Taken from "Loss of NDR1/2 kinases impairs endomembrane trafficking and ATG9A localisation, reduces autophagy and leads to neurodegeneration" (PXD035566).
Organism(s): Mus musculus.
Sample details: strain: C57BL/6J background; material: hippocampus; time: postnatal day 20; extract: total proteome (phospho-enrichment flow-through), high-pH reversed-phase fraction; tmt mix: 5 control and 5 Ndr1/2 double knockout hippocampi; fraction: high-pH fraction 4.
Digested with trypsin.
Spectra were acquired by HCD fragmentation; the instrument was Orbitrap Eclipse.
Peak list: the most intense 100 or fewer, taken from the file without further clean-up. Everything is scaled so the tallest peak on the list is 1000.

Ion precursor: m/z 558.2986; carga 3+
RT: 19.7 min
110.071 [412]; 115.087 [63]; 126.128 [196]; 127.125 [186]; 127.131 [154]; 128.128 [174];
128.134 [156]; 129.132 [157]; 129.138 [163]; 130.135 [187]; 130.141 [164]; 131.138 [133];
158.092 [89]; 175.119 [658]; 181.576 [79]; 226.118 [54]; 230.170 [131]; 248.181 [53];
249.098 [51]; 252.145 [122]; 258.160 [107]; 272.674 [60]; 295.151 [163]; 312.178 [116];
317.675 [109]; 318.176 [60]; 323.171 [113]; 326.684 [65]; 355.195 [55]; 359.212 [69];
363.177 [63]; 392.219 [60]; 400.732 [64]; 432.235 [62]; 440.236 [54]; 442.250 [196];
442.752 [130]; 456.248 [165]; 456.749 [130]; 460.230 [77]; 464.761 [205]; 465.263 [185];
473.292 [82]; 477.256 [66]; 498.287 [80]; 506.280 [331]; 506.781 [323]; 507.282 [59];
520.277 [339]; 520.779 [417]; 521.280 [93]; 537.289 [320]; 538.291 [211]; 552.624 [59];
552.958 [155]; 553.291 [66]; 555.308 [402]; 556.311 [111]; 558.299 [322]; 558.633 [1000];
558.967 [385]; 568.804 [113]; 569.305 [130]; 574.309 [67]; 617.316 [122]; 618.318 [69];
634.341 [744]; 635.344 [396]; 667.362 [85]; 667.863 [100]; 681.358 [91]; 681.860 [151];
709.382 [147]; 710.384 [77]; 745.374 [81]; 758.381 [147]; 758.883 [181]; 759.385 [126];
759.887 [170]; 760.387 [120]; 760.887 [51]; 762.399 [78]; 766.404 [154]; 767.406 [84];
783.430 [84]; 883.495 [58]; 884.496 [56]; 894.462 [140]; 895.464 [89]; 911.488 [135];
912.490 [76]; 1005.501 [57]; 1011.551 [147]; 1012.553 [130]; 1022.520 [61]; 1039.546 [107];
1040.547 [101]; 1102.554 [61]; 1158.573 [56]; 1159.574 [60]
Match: (tmt)-ERGPGGQQPPQHR
P(correct): 99%
Modified residues: a TMT 6/10/11-plex tag on the N-terminus
Error: -1.0 ppm
Bonds covered: 9 of 12
Source protein: Neurabin-2 (Ppp1r9b, Q6R891)
Protein positions: 269-281
Measured neutral mass: 1671.874 Da
Peak assignments:
175.119 → y1
312.178 → y2
440.236 → y3
537.289 → y4
634.341 → y5
317.675 → y5²⁺
762.399 → y6
1158.573 → y11
359.212 → b1
258.160 → b2²⁺
783.430 → b6
392.219 → b6²⁺
911.488 → b7
456.248 → b7²⁺
1039.546 → b8
520.277 → b8²⁺
568.804 → b9²⁺
681.358 → b11²⁺
158.092 → y1-NH3
295.151 → y2-NH3
617.316 → y5-NH3
745.374 → y6-NH3
498.287 → b2-NH3
555.308 → b3-NH3
326.684 → b4-NH3²⁺
709.382 → b5-NH3
355.195 → b5-NH3²⁺
766.404 → b6-NH3
894.462 → b7-NH3
1022.520 → b8-NH3
883.495 → a7
1011.551 → a8
552.624 → prec-NH3³⁺
558.299 → prec³⁺
226.118 → internal-QP
323.171 → internal-QPP
363.177 → internal-PQH
460.230 → internal-PPQH
110.071 → immonium H
230.170 → intact tag
126.128 → tag reporter
127.125 → tag reporter
127.131 → tag reporter
128.128 → tag reporter
128.134 → tag reporter
129.132 → tag reporter
129.138 → tag reporter
130.135 → tag reporter
130.141 → tag reporter
131.138 → tag reporter
318.176 → y5²⁺ isotope
456.749 → b7²⁺ isotope
520.779 → b8²⁺ isotope
521.280 → b8²⁺ 2nd isotope
538.291 → y4 isotope
556.311 → b3-NH3 isotope
569.305 → b9²⁺ isotope
618.318 → y5-NH3 isotope
635.344 → y5 isotope
681.860 → b11²⁺ isotope
710.384 → b5-NH3 isotope
767.406 → b6-NH3 isotope
884.496 → a7 isotope
895.464 → b7-NH3 isotope
912.490 → b7 isotope
1012.553 → a8 isotope
1040.547 → b8 isotope
1159.574 → y11 isotope